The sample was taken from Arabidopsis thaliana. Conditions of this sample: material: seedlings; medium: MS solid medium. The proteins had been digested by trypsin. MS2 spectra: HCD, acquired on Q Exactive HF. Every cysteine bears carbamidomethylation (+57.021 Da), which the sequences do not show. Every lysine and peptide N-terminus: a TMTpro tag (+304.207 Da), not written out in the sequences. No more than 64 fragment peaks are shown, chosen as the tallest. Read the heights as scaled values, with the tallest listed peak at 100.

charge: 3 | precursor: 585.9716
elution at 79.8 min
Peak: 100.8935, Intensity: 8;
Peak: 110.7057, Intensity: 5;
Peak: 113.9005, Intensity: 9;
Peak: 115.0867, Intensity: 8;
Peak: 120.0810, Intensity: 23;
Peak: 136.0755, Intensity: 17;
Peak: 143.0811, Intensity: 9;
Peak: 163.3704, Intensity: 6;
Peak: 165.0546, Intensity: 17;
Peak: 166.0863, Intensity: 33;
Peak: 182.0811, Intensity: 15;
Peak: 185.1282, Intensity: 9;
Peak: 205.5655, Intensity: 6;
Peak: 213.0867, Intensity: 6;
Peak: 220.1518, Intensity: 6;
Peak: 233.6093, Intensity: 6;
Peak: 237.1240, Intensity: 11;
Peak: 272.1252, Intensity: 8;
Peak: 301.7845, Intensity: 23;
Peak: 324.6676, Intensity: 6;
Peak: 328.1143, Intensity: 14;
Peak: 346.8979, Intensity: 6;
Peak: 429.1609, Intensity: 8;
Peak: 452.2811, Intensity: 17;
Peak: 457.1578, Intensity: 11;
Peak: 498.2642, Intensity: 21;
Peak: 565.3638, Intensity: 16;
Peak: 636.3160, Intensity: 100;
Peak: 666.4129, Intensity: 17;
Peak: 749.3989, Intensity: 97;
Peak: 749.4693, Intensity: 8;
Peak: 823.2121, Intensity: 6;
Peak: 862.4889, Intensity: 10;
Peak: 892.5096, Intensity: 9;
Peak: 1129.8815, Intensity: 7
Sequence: FLTPEIPDDEIY - 90%
Modifications: only the fixed ones
Calculated mass: 1754.8939 Da
Residues the ladder does not order: P4-E5, I6-I11
Fragment annotation: 120.0810: Imm-F, 452.2811: b1, 136.0755: Imm-Y, 666.4129: b3, 565.3638: b2, 182.0811: y1, 892.5096: b5